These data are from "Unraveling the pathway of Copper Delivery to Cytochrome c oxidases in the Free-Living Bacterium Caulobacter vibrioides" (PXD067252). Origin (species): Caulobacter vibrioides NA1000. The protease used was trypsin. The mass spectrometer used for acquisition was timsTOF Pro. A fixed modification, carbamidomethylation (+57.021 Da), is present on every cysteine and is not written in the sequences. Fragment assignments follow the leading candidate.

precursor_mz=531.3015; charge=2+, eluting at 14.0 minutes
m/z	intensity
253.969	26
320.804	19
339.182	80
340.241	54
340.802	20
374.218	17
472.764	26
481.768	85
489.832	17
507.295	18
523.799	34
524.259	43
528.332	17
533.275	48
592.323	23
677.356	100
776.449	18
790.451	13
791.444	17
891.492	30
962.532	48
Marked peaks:
m/z 677.36: y6
m/z 339.18: y6²⁺
m/z 790.45: y7 +I
m/z 891.49: y8 +T
m/z 962.53: y9 +A
m/z 481.77: y9²⁺
m/z 472.76: y9-H2O²⁺
Top candidate: VATISAEKSR - highly likely, 90%
Calculated mass: 1060.5877 Da; Precursor error: +0.7 ppm; Share of listed intensity explained: 51%; Organism: Caulobacter vibrioides; Stretches of unproven order: S5-R10